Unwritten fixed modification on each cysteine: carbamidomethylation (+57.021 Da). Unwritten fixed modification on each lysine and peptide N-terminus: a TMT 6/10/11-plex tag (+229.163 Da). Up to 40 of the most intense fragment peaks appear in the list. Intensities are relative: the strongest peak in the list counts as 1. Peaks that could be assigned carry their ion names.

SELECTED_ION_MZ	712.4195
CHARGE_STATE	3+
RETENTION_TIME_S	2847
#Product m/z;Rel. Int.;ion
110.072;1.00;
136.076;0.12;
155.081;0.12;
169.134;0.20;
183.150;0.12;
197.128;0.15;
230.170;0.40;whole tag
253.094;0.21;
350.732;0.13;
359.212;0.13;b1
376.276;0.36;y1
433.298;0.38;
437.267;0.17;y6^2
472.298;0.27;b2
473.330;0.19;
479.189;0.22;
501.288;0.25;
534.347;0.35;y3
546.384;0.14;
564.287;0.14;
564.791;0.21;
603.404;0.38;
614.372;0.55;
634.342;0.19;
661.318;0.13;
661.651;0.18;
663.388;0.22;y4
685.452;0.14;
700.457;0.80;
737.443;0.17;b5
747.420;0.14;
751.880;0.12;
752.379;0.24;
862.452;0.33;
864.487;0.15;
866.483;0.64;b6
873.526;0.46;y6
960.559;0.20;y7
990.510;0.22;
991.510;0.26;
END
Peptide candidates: {"ELPPAEPVLSPLEGTK": "98%"}
PTMs: only the fixed ones | Molecular formula: C92[13C]8H165N19[15N]2O29 | Calculated mass: 2134.2291 Da | Precursor mass error: +3.5 ppm | Share of listed intensity explained: 31% | From protein: Polymerase delta-interacting protein 3 (Poldip3, A6HT84) | Location: 266-281 | Observed mass: 2134.237 Da | Residues whose order the peaks leave open: P3-A5, P7-L9, P11-L12, G14-T15

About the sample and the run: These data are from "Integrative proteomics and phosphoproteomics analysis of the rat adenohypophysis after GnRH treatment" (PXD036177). The specimen is from Rattus norvegicus. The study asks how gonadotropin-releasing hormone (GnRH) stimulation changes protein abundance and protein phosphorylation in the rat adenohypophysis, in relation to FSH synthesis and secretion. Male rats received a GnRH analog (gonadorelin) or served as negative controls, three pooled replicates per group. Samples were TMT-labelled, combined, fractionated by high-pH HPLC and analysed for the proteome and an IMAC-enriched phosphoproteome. The sample: material: adenohypophysis; multiplexed conditions: negative control and GnRH (gonadorelin) treated. Proteins were subjected to digestion with trypsin. Mass spectrometer Q Exactive HF, fragmentation HCD.